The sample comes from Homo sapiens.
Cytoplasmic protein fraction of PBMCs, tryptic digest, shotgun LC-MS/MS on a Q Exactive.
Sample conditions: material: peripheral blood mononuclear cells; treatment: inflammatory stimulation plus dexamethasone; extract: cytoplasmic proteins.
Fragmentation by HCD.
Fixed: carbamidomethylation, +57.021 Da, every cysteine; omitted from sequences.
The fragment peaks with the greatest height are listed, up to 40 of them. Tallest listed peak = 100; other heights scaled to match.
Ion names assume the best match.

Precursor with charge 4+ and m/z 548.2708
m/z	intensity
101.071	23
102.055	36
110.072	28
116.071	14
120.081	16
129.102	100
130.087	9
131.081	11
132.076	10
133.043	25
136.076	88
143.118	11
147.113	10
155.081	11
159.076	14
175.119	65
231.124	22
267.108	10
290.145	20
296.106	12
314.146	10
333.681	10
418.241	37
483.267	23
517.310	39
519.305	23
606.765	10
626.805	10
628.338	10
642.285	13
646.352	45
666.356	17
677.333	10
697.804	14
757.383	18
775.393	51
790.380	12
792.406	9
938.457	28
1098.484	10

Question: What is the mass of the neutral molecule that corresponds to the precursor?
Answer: The m/z less the proton mass (1.00728), all multiplied by 4, is 2189.054 Da.

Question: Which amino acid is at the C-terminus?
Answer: Arginine, R.

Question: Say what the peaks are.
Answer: [(175.119, "y1"), (290.145, "y2"), (418.241, "y3"), (517.310, "y4"), (646.352, "y5"), (775.393, "y6"), (938.457, "y7"), (1098.484, "y8"), (606.765, "y9^2"), (642.285, "y10^2"), (159.076, "b2"), (666.356, "b6"), (333.681, "b6^2"), (626.805, "b11^2"), (628.338, "y5-H2O"), (757.383, "y6-H2O"), (697.804, "y11-NH3^2"), (519.305, "b5-H2O"), (131.081, "a2"), (267.108, "int HE"), (314.146, "int QAN"), (101.071, "immonium Q"), (102.055, "immonium E"), (110.072, "immonium H"), (133.043, "immonium C(cam)"), (136.076, "immonium Y")]

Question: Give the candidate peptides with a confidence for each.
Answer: TGIKHELQANCYEEVKDR, high, 99%

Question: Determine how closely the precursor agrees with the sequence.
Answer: We calculate m/z 548.2707, so the error is +0.3 ppm.

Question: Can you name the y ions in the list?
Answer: y1, y2, y3, y4, y5, y6, y7, y8, y9 and y10.

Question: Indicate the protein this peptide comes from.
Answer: Cofilin-1 (CFL1, P23528), residues 129 to 146.